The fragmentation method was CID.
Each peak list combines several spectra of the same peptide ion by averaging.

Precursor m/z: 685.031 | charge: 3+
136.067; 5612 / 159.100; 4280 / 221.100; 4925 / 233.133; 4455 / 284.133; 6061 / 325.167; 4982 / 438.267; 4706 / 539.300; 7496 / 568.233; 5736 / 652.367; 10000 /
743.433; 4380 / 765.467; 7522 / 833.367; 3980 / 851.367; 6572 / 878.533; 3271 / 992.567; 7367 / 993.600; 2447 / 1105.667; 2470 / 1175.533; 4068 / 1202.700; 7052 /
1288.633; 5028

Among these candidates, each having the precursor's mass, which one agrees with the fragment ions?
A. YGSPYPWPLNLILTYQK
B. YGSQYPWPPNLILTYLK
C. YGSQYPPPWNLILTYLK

A
b and y ions that find a matching peak: 13 for A, 1 for B and 1 for C.

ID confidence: high
Fragment annotation:
* 652.37 = y5
* 765.47 = y6
* 539.30 = y4
* 992.57 = y8
* 1202.70 = y10
* 851.37 = b7
* 568.23 = b5
* 1288.63 = b11
* 221.10 = b2
* 438.27 = internal-PLNL
* 743.43 = y12++
* 1175.53 = b10
* 833.37 = b7-H2O
* 878.53 = y7
* 1105.67 = y9